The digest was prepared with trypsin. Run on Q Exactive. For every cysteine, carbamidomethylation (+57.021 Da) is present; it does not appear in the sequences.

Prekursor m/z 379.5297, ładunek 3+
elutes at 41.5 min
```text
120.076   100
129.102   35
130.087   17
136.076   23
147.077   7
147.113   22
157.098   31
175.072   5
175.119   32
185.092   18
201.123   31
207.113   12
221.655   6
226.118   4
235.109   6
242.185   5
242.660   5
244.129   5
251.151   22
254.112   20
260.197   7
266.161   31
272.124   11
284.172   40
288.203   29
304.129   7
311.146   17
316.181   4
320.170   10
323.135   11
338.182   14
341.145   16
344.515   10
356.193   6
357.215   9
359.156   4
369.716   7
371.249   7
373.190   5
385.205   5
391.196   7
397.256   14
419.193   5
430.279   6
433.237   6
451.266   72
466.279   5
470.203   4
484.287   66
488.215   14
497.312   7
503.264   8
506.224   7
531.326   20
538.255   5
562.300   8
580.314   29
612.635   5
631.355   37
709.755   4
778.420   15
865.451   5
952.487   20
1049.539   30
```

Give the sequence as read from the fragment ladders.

Precursor: m/z 379.5297; charge: 3+; neutral mass: 1135.567 Da.

The y series is read from the C-terminus and starts from water plus a proton (19.018):
y1 147.113: +128.095 = K
y2 284.172: +137.059 = H
y3 397.256: +113.084 = L/I
y4 484.287: +87.031 = S
y5 631.355: +147.068 = F
y6 778.420: +147.065 = F
y7 865.451: +87.031 = S
y8 952.487: +87.036 = S
y9 1049.539: +97.052 = P
MH+ minus the last y ion: 87.04 = S

For the b series, read from the N-terminus and start from a proton (1.007):
b2 185.092: +184.085 = possibly P + S (order not shown)
b3 272.124: +87.032 = S
b4 359.156: +87.032 = S
b5 506.224: +147.068 = F

The peptide assignment is SPSSFFSLHK, for which the calculated mass is 1135.566 Da. These steps cannot tell L from I.

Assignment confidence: very high, 99%
Fragment matches: 147.11 = y1, 284.17 = y2, 397.26 = y3, 484.29 = y4, 631.36 = y5, 316.18 = y5^2, 778.42 = y6, 865.45 = y7, 433.24 = y7^2, 952.49 = y8, 1049.54 = y9, 185.09 = b2, 272.12 = b3, 359.16 = b4, 506.22 = b5, 129.10 = y1-H2O, 130.09 = y1-NH3, 266.16 = y2-H2O, 466.28 = y4-H2O, 254.11 = b3-H2O, 341.15 = b4-H2O, 488.22 = b5-H2O, 157.10 = a2, 244.13 = a3, 320.17 = internal SLH-H2O, 338.18 = internal SLH, 419.19 = internal PSSF